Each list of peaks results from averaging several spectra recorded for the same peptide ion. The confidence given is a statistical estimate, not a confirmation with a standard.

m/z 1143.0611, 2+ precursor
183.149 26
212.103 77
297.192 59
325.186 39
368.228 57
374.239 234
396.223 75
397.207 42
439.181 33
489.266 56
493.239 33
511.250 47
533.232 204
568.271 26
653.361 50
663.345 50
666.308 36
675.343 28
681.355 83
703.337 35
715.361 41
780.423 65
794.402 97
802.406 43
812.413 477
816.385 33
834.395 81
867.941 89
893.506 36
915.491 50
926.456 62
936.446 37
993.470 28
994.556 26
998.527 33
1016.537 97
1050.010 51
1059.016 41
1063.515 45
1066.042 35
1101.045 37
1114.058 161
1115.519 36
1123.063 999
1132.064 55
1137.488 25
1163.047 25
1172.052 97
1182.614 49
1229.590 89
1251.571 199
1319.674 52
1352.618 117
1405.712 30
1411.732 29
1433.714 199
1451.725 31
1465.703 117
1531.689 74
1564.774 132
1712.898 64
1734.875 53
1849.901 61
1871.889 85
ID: GGPLADGIVITPSHNPPEDGGIK with 2 × a sodium ion in place of a proton (+21.982 Da); the site is not settled
Posterior probability: 0.99
Ion assignments:
212.103	b3
297.192	a4
325.186	b4
368.228	a5
374.239	y4
396.223	b5
439.181	internal PPED
489.266	y5
533.232	b6
675.343	a8
703.337	b8
715.361	y7
794.402	y8-H2O
802.406	b9
812.413	y8
867.941	y17-H2O++
915.491	b10
926.456	y9
936.446	y18-H2O++
998.527	b11-H2O
1016.537	b11
1063.515	y10
1251.571	y12-H2O
1352.618	y13-H2O
1465.703	y14-H2O
1564.774	y15-H2O
1734.875	y17-H2O
1871.889	y18-H2O

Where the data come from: The origin of the sample is Escherichia coli. Spectra were acquired by HCD fragmentation.